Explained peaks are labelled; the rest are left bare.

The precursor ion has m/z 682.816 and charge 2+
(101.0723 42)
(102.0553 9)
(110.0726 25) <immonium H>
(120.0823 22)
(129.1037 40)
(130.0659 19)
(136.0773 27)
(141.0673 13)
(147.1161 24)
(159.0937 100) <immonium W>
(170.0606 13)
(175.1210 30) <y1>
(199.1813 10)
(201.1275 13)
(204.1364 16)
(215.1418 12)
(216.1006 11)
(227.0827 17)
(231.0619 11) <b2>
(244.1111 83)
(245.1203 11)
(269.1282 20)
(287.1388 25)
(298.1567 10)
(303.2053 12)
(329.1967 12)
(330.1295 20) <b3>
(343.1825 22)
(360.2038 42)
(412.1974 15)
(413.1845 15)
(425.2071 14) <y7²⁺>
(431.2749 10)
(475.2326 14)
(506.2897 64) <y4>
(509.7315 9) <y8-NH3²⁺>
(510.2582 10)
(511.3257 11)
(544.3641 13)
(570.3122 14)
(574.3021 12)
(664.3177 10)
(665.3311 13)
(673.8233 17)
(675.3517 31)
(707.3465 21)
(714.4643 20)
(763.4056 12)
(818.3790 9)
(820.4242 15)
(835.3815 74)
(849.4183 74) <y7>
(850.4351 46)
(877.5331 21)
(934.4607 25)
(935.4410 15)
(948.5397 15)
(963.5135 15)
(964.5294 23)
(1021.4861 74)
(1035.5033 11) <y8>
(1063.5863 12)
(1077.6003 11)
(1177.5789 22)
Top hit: DDVWPMDPHPR
ID confidence: 98%
Mods: none
Molecular formula: C60H85N17O18S
Theoretical neutral mass: 1363.5979 Da
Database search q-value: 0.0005
Protein's organism: Homo sapiens

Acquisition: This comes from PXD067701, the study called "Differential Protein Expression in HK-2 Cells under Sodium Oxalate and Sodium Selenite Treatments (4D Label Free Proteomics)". The material is from Homo sapiens. Recorded for this sample: strain: HK-2; material: cells. The protease here was trypsin. Acquisition: HCD on Q Exactive.